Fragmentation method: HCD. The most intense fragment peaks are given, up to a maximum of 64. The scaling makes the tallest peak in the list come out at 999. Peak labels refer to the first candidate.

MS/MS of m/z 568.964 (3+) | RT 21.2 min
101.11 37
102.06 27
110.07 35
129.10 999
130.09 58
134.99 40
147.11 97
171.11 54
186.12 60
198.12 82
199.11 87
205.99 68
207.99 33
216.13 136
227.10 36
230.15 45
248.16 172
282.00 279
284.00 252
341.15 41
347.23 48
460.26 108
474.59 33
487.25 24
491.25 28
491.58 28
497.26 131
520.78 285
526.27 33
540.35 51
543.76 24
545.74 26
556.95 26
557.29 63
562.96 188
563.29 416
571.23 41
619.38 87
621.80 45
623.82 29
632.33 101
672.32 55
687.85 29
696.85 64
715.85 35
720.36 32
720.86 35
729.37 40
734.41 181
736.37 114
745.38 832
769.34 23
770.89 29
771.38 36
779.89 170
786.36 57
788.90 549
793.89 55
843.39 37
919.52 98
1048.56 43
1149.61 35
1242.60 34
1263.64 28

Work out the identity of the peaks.
mz,ion
147.11,y1
248.16,y2
347.23,y3
619.38,y6
734.41,y7
919.52,y9
460.26,y9²⁺
1048.56,y10
1149.61,y11
632.33,y12²⁺
696.85,y13²⁺
745.38,y14²⁺
497.26,y14³⁺
788.90,y15²⁺
526.27,y15³⁺
216.13,b2
786.36,b7
843.39,b8
543.76,b10²⁺
729.37,b14²⁺
779.89,b15²⁺
129.10,y1-H2O
130.09,y1-NH3
230.15,y2-H2O
623.82,y12-NH3²⁺
687.85,y13-H2O²⁺
736.37,y14-H2O²⁺
198.12,b2-H2O
199.11,b2-NH3
769.34,b7-NH3
720.36,b14-H2O²⁺
720.86,b14-NH3²⁺
770.89,b15-H2O²⁺
771.38,b15-NH3²⁺
101.11,a1
562.96,precursor-H2O³⁺
563.29,precursor-NH3³⁺
186.12,internal GK
227.10,internal PE
341.15,internal PEN
571.23,internal PENTE
102.06,immonium E

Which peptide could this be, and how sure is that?
KSPENTEGKDGSKVTK (confidence 0.99)